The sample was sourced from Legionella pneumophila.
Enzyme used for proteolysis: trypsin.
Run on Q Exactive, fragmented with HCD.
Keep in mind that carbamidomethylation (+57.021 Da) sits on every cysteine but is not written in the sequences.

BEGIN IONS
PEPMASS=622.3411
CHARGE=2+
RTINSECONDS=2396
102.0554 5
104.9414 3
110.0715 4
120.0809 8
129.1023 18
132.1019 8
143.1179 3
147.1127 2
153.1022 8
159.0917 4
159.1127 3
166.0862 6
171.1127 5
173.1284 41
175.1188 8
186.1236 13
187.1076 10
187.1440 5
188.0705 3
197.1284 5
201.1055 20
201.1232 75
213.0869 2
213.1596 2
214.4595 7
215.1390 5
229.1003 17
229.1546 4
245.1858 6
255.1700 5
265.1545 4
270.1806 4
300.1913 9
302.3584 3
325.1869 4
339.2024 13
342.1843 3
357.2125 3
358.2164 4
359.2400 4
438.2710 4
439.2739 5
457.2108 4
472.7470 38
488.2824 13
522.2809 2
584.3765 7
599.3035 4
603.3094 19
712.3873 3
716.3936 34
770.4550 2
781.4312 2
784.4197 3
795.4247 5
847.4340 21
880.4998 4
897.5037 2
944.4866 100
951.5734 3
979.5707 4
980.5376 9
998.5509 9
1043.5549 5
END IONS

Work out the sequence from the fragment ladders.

The precursor's neutral mass is 1242.668 Da, given m/z 622.3411 and charge 2+.

y series, C-terminal residue first, counted from water plus a proton (19.018):
y1 175.1188: +156.1010 = R
y3 359.2400: +184.1212 = possibly A + L/I (order not shown)
y4 488.2824: +129.0424 = E
y5 603.3094: +115.0270 = D
y6 716.3936: +113.0842 = L/I
y7 847.4340: +131.0404 = M
y8 944.4866: +97.0526 = P
y9 1043.5549: +99.0683 = V
Gap between the last y ion and the whole peptide (MH+): 200.12 = possibly L/I + S, or T + V (order not shown)

b series read N-terminus first; origin at a proton (1.007):
b2 201.1232: +200.1159 = possibly L/I + S, or T + V (order not shown)
b3 300.1913: +99.0681 = V

Together the steps give {200.1159}VPMLDE{184.1212}R, with each open stretch written as its mass. I and L are not distinguished.

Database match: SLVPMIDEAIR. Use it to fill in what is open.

- SL: calculated 200.116, observed 200.1159
- AI: calculated 184.121, observed 184.1212
Whole peptide: calculated 1242.664 Da, measured 1242.668.

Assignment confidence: confident
Fragment assignments:
944.4866: y8
201.1232: b2
173.1284: a2
472.7470: y8++
716.3936: y6
847.4340: y7
201.1055: int PM-CO
603.3094: y5
229.1003: int PM
488.2824: y4
300.1913: b3
175.1188: y1
102.0554: imm. E
197.1284: int VP
1043.5549: y9
359.2400: y3
457.2108: int PMID
342.1843: int PMI
522.2809: y9++
213.1596: int LV